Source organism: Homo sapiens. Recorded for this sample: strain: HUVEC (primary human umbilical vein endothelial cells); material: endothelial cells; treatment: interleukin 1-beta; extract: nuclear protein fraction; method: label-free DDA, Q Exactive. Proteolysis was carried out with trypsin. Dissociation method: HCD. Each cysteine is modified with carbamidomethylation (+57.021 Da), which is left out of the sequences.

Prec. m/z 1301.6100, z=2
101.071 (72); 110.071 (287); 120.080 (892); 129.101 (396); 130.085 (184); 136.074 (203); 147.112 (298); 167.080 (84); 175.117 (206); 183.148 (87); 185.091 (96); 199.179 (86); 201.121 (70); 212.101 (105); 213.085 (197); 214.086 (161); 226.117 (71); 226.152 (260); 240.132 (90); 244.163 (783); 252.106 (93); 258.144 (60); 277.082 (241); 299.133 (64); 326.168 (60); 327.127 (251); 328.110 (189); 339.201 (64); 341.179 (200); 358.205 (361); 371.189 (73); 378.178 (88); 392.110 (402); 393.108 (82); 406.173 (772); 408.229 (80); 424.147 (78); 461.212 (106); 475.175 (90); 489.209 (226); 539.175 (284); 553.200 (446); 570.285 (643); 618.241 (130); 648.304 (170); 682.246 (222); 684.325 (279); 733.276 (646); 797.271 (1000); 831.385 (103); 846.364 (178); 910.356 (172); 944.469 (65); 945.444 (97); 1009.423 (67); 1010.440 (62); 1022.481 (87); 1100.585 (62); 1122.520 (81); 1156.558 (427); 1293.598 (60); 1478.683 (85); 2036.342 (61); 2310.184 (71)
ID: QFFMEDIVLANHPDIFNPDNPK via the M+1 peak - 0.75 or QFFMEDIVLAN[Deamidated]HPDIFNPDNPK - 0.10
Precursor neutral mass: 2601.205 Da (M+1 peak)
Peaks accounted for for the leading candidate:
101.071 (72) "a1"; 110.071 (287) "H immonium"; 120.080 (892) "F immonium"; 129.101 (396) "y1-H2O"; 130.085 (184) "y1-NH3"; 136.074 (203) "?"; 147.112 (298) "y1"; 167.080 (84) "?"; 175.117 (206) "?"; 183.148 (87) "?"; 185.091 (96) "internal PD-CO"; 199.179 (86) "?"; 201.121 (70) "?"; 212.101 (105) "internal NP"; 213.085 (197) "internal PD"; 214.086 (161) "?"; 226.117 (71) "?"; 226.152 (260) "y2-H2O"; 240.132 (90) "?"; 244.163 (783) "y2"; 252.106 (93) "internal NH"; 258.144 (60) "?"; 277.082 (241) "?"; 299.133 (64) "?"; 326.168 (60) "internal PDI"; 327.127 (251) "internal NPD"; 328.110 (189) "?"; 339.201 (64) "?"; 341.179 (200) "y3-NH3"; 358.205 (361) "y3"; 371.189 (73) "?"; 378.178 (88) "?"; 392.110 (402) "?"; 393.108 (82) "?"; 406.173 (772) "b3-NH3"; 408.229 (80) "?"; 424.147 (78) "?"; 461.212 (106) "?"; 475.175 (90) "?"; 489.209 (226) "?"; 539.175 (284) "?"; 553.200 (446) "?"; 570.285 (643) "y5"; 618.241 (130) "?"; 648.304 (170) "?"; 682.246 (222) "?"; 684.325 (279) "y6"; 733.276 (646) "?"; 797.271 (1000) "?"; 831.385 (103) "y7"; 846.364 (178) "?"; 910.356 (172) "?"; 944.469 (65) "y8"; 945.444 (97) "?"; 1009.423 (67) "?"; 1010.440 (62) "b8"; 1022.481 (87) "?"; 1100.585 (62) "?"; 1122.520 (81) "b19++"; 1156.558 (427) "y10"; 1293.598 (60) "y11"; 1478.683 (85) "y13"; 2036.342 (61) "?"; 2310.184 (71) "?"